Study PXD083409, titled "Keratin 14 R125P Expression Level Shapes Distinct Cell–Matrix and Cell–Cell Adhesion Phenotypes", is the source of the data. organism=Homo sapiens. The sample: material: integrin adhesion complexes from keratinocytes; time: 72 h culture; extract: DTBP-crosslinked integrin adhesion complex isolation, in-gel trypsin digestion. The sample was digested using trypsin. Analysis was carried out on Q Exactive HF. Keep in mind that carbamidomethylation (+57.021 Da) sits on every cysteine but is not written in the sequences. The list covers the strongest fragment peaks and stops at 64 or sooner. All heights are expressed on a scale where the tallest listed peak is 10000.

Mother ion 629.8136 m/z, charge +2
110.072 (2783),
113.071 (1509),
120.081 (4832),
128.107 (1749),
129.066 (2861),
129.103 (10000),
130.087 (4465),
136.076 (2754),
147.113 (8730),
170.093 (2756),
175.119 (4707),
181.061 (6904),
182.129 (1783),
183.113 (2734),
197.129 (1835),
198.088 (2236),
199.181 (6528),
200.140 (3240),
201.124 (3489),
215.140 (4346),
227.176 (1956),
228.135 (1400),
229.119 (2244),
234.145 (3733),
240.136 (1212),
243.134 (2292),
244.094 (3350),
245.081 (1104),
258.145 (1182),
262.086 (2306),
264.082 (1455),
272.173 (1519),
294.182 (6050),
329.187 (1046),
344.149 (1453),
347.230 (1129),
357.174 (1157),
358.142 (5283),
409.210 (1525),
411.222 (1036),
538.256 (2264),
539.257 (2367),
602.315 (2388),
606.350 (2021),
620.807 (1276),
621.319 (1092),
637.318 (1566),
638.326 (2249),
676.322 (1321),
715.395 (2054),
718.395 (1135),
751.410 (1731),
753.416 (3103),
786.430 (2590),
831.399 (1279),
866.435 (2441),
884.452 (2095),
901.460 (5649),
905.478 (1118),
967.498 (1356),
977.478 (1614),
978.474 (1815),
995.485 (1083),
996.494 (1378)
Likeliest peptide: QVM(ox)MFSATLSK
Conf.: fairly high, 95%
Modifications: oxidation on M3
Molecular formula: C54H91N13O17S2
Share of listed intensity explained: 31%
Backbone bonds with an ion: 7 of 10
Organism: Homo sapiens
Precursor neutral mass: 1257.613 Da
Residues whose order the peaks leave open: Q1-V2, S6-T8
Labelled peaks:
110.072 (2783) (n/a),
113.071 (1509) (n/a),
120.081 (4832) (immonium F),
128.107 (1749) (n/a),
129.066 (2861) (n/a),
129.103 (10000) (y1-H2O),
130.087 (4465) (y1-NH3),
136.076 (2754) (n/a),
147.113 (8730) (y1),
170.093 (2756) (n/a),
175.119 (4707) (n/a),
181.061 (6904) (n/a),
182.129 (1783) (n/a),
183.113 (2734) (n/a),
197.129 (1835) (n/a),
198.088 (2236) (n/a),
199.181 (6528) (n/a),
200.140 (3240) (a2),
201.124 (3489) (n/a),
215.140 (4346) (n/a),
227.176 (1956) (n/a),
228.135 (1400) (b2),
229.119 (2244) (n/a),
234.145 (3733) (y2),
240.136 (1212) (n/a),
243.134 (2292) (n/a),
244.094 (3350) (n/a),
245.081 (1104) (n/a),
258.145 (1182) (n/a),
262.086 (2306) (n/a),
264.082 (1455) (n/a),
272.173 (1519) (n/a),
294.182 (6050) (n/a),
329.187 (1046) (n/a),
344.149 (1453) (n/a),
347.230 (1129) (y3),
357.174 (1157) (n/a),
358.142 (5283) (b3-NH3),
409.210 (1525) (n/a),
411.222 (1036) (n/a),
538.256 (2264) (n/a),
539.257 (2367) (n/a),
602.315 (2388) (n/a),
606.350 (2021) (y6),
620.807 (1276) (p-H2O^2),
621.319 (1092) (n/a),
637.318 (1566) (n/a),
638.326 (2249) (n/a),
676.322 (1321) (n/a),
715.395 (2054) (n/a),
718.395 (1135) (n/a),
751.410 (1731) (n/a),
753.416 (3103) (y7),
786.430 (2590) (n/a),
831.399 (1279) (n/a),
866.435 (2441) (n/a),
884.452 (2095) (y8),
901.460 (5649) (n/a),
905.478 (1118) (n/a),
967.498 (1356) (y9-CH4SO),
977.478 (1614) (n/a),
978.474 (1815) (n/a),
995.485 (1083) (n/a),
996.494 (1378) (n/a)